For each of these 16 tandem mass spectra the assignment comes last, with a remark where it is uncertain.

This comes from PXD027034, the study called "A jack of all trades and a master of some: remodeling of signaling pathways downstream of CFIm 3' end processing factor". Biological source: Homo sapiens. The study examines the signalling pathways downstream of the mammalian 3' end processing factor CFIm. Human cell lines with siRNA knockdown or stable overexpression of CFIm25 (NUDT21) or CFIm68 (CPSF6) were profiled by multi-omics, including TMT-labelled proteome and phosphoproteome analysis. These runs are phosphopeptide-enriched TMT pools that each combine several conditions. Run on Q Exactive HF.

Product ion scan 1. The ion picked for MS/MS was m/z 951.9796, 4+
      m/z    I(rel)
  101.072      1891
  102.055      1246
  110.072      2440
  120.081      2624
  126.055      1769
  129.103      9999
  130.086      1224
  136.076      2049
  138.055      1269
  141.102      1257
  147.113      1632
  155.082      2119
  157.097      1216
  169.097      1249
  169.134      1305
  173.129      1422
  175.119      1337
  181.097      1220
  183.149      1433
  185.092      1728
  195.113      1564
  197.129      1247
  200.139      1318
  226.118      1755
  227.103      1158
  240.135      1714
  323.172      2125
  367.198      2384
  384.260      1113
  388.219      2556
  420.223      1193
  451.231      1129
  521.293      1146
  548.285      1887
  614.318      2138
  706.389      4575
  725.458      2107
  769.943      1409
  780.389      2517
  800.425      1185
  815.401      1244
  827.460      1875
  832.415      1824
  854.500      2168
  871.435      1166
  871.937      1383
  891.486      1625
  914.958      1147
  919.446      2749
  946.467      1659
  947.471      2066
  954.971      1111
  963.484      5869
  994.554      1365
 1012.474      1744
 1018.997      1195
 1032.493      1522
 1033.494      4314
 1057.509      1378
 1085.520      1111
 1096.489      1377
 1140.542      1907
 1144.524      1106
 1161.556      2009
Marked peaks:
- y1 +K, 147.113
- y5, 521.293
- y8 +SSH, 832.415
- y9 +S, 919.446
- y10 +N, 1033.494
- y11 +Q, 1161.556
- y15 2+, 780.389
- y19 2+, 1012.474
- b2 +KA, 200.139
- b4 +LA, 384.260
- b7 +DLI, 725.458
- b8 +E, 854.500
- b14 2+, 769.943
- b15 2+ +D, 827.460
- b16 2+ +Q, 891.486
- y1-H2O, 129.103
- y1-NH3, 130.086
- y11-NH3, 1144.524
- y17-H3PO4 2+, 871.435
- y18-H3PO4 2+, 914.958
- y19-H3PO4 2+, 963.484
- prec-H2O 4+, 947.471
- Imm-Q, 101.072
- Imm-E, 102.055
- Imm-H, 110.072
- y17-H3PO4 2+ 13C, 871.937
Peptide: KALADLIEKELSVQDQPSLS[Phospho]PTSLQNSSSHTTTAK
How sure: 95%

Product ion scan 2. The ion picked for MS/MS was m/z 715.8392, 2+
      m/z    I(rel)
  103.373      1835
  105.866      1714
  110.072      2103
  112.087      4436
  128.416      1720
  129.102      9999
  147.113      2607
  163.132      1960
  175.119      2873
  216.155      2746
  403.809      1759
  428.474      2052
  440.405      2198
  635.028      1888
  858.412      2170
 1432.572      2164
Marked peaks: none
Peptide: no reliable match

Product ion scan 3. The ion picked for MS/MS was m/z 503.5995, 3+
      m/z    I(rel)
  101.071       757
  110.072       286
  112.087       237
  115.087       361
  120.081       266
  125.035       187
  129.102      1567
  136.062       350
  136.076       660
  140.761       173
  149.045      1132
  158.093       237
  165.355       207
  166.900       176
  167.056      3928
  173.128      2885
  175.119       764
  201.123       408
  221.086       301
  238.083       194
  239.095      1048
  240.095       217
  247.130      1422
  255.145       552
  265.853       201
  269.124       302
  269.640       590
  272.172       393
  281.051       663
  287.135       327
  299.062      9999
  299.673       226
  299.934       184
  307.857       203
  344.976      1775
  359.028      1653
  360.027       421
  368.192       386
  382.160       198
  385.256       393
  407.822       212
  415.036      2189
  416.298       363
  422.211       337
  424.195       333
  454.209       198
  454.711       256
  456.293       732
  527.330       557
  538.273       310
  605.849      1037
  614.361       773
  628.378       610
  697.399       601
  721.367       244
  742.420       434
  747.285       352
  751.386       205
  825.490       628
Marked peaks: none
Peptide: not identified

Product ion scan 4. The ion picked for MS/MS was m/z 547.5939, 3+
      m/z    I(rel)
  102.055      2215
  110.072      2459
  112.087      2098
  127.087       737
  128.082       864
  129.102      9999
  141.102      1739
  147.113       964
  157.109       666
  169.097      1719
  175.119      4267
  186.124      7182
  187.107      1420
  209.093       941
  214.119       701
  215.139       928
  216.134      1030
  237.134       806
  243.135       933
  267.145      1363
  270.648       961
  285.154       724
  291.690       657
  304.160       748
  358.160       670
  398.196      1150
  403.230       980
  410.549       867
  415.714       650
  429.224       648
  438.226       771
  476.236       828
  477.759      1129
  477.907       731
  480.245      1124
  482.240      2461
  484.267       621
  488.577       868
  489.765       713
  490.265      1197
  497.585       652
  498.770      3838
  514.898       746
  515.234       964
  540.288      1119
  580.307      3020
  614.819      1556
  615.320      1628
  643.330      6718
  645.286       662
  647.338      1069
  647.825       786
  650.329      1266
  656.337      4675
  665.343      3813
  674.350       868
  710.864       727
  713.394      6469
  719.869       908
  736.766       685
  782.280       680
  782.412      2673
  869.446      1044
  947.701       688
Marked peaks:
- y1 +R, 175.119
- y2 +E, 304.160
- y3 +V, 403.230
- y4 +H, 540.288
- y4 2+, 270.648
- y9 2+, 580.307
- b2 +NV, 214.119
- y1-H2O, 157.109
- y10-H3PO4 2+, 614.819
- y11-H3PO4 2+, 665.343
- a2, 186.124
- Imm-E, 102.055
- Imm-H, 110.072
- Imm-R-NH3, 112.087
- y10-H3PO4 2+ 13C, 615.320
Peptide: NVTS[Phospho]PTRQHHVER
How sure: 98%

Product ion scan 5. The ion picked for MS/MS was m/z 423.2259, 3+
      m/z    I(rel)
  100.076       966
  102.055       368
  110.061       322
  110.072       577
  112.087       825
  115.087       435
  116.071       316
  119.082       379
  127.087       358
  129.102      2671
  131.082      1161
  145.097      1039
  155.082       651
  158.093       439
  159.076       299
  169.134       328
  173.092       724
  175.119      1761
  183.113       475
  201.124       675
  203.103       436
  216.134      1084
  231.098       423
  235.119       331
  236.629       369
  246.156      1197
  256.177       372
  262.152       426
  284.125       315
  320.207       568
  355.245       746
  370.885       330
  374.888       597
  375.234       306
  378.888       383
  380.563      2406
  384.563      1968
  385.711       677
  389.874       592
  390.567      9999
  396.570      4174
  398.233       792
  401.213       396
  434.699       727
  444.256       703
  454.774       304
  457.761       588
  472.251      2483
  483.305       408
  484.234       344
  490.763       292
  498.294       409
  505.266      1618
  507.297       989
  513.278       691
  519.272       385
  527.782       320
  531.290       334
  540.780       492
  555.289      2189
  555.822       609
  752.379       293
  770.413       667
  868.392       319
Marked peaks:
- y1 +R, 175.119
- y2 +S, 262.152
- y3 +L, 375.234
- b2 +RV, 256.177
- b3 +V, 355.245
- b4 +Q, 483.305
- b5 2+ +R, 320.207
- y1-NH3, 158.093
- y4-H3PO4, 444.256
- y5-H3PO4, 531.290
- y8-H3PO4 2+, 457.761
- y9-H3PO4 2+, 507.297
- b7-H3PO4 2+, 398.233
- b8-H3PO4 2+, 454.774
- b9-H3PO4 2+, 498.294
- prec-H3PO4 3+, 390.567
- Imm-R-NH3, 112.087
Peptide: RVVQRSS[Phospho]LSR
How sure: 65%
Other candidates: RVVQRS[Phospho]SLSR - 30%
The peaks do not settle the modification site.

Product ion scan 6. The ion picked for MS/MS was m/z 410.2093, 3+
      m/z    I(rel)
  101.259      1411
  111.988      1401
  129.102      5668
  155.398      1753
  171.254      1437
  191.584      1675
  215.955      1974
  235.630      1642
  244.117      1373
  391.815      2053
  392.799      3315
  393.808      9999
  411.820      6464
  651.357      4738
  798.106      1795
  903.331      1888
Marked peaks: none
Peptide: unassigned

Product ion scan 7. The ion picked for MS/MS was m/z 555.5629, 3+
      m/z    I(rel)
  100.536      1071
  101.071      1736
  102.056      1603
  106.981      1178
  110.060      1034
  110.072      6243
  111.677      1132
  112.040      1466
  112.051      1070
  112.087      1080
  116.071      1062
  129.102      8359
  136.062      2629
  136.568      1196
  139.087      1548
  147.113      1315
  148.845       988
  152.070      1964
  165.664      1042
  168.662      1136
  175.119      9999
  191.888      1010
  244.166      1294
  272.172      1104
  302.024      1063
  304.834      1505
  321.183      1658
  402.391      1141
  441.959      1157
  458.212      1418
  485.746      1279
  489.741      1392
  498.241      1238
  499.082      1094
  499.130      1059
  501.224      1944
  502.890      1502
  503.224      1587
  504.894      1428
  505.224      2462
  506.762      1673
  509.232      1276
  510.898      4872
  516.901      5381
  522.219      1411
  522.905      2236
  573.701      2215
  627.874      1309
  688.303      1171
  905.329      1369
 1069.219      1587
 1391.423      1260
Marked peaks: none
Peptide: not identified

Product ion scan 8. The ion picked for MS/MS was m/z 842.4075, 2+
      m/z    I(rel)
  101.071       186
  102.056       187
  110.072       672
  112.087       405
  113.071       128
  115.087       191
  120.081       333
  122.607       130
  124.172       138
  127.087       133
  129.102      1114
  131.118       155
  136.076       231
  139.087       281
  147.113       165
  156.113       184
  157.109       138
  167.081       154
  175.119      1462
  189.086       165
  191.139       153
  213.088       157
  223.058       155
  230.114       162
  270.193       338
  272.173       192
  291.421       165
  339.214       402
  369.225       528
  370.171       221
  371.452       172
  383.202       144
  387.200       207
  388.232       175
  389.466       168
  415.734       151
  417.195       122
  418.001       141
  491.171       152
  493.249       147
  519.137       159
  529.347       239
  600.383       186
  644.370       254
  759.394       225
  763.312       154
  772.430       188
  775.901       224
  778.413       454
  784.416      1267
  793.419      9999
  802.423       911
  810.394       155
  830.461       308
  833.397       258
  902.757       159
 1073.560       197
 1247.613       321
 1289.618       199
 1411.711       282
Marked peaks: none
Peptide: no reliable match

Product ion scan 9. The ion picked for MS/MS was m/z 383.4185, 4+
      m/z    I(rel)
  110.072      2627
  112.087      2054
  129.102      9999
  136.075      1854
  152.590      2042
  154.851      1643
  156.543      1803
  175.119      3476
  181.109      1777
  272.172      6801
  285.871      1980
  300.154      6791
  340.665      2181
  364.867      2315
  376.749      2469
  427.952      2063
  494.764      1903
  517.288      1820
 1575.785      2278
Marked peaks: none
Peptide: none found

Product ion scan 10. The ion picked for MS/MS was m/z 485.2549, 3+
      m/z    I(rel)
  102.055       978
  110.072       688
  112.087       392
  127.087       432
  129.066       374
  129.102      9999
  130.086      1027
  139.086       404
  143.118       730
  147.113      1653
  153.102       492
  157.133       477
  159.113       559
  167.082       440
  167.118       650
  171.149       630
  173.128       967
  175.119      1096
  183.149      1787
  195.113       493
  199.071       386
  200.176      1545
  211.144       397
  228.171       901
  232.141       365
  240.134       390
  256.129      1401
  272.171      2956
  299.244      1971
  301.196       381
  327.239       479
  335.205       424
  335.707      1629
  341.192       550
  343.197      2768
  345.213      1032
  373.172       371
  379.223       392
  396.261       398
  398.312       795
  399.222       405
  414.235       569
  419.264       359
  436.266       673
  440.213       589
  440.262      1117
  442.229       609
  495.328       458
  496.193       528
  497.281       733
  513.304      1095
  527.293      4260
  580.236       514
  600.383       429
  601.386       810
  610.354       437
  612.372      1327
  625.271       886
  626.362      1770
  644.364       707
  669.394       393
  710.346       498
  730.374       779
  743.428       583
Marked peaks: none
Peptide: not identified

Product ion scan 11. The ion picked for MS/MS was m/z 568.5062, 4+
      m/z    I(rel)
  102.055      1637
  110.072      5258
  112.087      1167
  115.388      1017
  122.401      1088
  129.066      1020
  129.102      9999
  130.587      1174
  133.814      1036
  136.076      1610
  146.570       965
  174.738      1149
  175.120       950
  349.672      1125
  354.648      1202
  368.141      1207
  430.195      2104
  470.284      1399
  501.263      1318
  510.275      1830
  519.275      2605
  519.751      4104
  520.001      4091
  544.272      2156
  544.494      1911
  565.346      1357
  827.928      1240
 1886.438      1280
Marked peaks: none
Peptide: none found

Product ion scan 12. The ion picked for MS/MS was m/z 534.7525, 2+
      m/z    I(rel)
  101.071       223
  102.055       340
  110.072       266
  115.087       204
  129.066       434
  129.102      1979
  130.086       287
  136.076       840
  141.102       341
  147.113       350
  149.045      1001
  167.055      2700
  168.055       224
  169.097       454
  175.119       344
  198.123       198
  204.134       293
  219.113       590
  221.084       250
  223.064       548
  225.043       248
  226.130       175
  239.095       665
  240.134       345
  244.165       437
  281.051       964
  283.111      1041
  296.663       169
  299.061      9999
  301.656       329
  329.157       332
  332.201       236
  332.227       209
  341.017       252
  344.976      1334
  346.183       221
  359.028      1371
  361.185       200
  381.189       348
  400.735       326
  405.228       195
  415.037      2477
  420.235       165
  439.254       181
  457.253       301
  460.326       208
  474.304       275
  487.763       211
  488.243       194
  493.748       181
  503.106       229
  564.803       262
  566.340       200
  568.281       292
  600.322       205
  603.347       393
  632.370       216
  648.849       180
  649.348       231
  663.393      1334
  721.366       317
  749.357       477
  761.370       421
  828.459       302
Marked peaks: none
Peptide: unknown

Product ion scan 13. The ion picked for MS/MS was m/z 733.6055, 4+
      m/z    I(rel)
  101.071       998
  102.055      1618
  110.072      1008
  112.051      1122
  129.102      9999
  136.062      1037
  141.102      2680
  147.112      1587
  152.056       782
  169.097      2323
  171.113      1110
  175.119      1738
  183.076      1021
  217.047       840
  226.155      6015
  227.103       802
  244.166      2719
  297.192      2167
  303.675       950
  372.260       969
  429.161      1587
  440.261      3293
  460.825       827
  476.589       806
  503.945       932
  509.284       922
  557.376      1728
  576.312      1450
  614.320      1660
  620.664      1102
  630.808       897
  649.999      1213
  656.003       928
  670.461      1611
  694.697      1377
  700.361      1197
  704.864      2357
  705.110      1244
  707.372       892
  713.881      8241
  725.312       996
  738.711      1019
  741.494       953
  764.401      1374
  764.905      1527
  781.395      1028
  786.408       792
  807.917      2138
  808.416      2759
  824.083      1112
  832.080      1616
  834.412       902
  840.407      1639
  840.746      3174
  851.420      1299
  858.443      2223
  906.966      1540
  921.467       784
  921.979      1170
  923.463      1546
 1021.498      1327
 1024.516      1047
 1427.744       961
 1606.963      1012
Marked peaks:
- y1 +K, 147.112
- y2 +P, 244.166
- y3 +K, 372.260
- y5 +GK, 557.376
- y6 +L, 670.461
- y7 +A, 741.494
- y13 2+, 713.881
- y15 2+ +ST, 807.917
- y16 2+ +T, 858.443
- y17 2+ +P, 906.966
- b2 +AP, 169.097
- b3 +K, 297.192
- b7, 707.372
- b9 +GS, 851.420
- y1-H2O, 129.102
- y2-H2O, 226.155
- b11-H3PO4, 1021.498
- a2, 141.102
- internal PSED, 429.161
- Imm-Q, 101.071
- Imm-E, 102.055
- y15 2+ 13C, 808.416
Peptide: APKPPTDGSTS[Phospho]PTSTPSEDQEALGKKPK
How sure: 75%
Other candidates: APKPPTDGST[Phospho]SPTSTPSEDQEALGKKPK - 15%; APKPPTDGS[Phospho]TSPTSTPSEDQEALGKKPK - 5%
The peaks do not settle the modification site.

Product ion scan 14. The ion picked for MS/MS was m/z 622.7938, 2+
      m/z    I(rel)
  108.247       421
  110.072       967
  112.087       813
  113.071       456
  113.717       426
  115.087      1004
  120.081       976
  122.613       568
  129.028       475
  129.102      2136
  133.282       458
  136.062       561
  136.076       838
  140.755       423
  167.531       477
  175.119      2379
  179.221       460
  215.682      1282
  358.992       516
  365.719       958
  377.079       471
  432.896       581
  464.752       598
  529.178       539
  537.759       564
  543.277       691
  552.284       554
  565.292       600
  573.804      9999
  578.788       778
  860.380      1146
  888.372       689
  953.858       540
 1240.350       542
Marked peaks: none
Peptide: no confident match

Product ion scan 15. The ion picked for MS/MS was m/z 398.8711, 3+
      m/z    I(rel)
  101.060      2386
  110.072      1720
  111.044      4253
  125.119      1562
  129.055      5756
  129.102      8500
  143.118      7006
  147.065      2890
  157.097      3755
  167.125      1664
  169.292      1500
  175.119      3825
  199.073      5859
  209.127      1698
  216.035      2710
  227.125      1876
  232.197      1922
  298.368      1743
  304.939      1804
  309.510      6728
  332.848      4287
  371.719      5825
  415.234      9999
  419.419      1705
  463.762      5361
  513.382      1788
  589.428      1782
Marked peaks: none
Peptide: no confident match

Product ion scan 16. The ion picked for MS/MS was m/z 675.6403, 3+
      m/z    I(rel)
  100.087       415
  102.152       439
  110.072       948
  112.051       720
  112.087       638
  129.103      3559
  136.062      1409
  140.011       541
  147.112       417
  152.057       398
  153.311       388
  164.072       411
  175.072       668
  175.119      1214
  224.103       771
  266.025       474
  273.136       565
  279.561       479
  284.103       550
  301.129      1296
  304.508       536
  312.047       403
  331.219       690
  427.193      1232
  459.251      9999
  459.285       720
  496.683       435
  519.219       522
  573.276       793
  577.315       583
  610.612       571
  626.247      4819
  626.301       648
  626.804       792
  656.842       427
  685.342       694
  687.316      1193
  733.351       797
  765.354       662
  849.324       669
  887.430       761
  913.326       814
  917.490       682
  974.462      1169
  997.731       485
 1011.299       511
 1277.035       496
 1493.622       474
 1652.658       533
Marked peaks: none
Peptide: unknown